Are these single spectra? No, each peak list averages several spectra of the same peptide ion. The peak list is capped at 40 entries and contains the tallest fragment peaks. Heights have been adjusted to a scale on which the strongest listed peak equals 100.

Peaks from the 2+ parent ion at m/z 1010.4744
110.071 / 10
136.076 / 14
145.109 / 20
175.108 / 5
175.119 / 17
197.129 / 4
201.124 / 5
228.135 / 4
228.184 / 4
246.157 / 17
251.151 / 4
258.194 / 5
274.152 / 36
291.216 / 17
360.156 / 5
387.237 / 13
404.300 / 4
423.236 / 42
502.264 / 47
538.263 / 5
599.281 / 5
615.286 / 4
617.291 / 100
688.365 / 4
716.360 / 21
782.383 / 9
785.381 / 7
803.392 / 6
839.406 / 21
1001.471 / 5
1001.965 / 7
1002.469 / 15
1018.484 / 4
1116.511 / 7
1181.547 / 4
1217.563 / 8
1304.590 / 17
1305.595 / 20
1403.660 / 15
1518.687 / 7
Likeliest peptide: [+144.1021]-EIDDVSTNYGPFDFTR
Confidence: secure, 99%
Alternatives: none in contention
Modified residues: an iTRAQ 4-plex tag on the N-terminus
Molecular formula: C87[13C]3H130N21[15N]O31
Calculated mass: 2018.9343 Da
Intensity explained: 88%
Bonds covered: 13 of 15
Residues whose order the peaks leave open: P11-F12, F14-T15
Explained peaks: Y immonium at 136.076 | intact tag at 145.109 | y1 at 175.119 | a1 at 246.157 | b1 at 274.152 | PFD internal at 360.156 | b2 at 387.237 | y3 at 423.236 | b3 at 502.264 | y4 at 538.263 | b4-H2O at 599.281 | b4 at 617.291 | a5 at 688.365 | b5 at 716.360 | y6 at 782.383 | b6-H2O at 785.381 | b6 at 803.392 | y7 at 839.406 | parent-H2O^2 at 1001.471 | parent-NH3^2 at 1001.965 | y8 at 1002.469 | b8 at 1018.484 | y9 at 1116.511 | b9 at 1181.547 | y10 at 1217.563 | y11 at 1304.590 | y11 M+1 at 1305.595 | y12 at 1403.660 | y13 at 1518.687

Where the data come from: Origin (species): Plasmodium falciparum. Fragmentation type: HCD.